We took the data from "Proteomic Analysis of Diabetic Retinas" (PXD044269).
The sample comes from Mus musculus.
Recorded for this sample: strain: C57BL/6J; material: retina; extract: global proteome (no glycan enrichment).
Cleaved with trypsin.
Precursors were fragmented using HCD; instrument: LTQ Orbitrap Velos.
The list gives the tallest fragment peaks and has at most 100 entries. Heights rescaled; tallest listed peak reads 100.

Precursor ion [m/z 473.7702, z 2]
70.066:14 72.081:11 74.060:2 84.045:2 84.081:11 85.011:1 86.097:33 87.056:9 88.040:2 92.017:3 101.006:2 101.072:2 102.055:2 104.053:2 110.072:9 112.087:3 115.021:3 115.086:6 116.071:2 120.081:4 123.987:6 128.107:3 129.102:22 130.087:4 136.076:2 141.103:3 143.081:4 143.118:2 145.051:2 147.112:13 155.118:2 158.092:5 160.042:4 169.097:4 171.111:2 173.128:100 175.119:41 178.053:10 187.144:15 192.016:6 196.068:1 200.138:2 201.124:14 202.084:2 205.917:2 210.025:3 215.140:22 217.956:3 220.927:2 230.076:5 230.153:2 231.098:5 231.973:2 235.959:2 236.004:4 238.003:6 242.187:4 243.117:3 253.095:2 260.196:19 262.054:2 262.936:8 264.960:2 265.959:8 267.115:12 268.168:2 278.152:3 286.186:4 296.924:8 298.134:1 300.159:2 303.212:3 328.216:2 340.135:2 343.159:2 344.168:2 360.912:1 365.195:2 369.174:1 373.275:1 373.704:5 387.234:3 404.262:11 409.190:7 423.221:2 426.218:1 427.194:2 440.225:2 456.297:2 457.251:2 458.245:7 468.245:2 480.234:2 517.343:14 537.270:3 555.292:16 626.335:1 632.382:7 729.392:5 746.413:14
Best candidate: SLNDITKR (near certain)
PTMs: none
Molecular formula: C39H71N13O14
Calculated monoisotopic mass: 945.5243 Da
Precursor error: +1.6 ppm
Matched intensity: 44%
Backbone bonds with an ion: 6 of 7
Taxon: Mus musculus
Measured neutral mass: 945.526 Da
Stretches of unproven order: S1-L2
Explained peaks:
74.060 imm T
84.081 imm K-NH3
86.097 imm L/I
87.056 imm N
88.040 imm D
112.087 imm R-NH3
158.092 y1-NH3
173.128 a2
175.119 y1
201.124 b2
286.186 y2-NH3
303.212 y2
343.159 internal-LND
365.195 y6-NH3++
373.704 y6++
387.234 y3-NH3
404.262 y3
517.343 y4
632.382 y5
729.392 y6-NH3
746.413 y6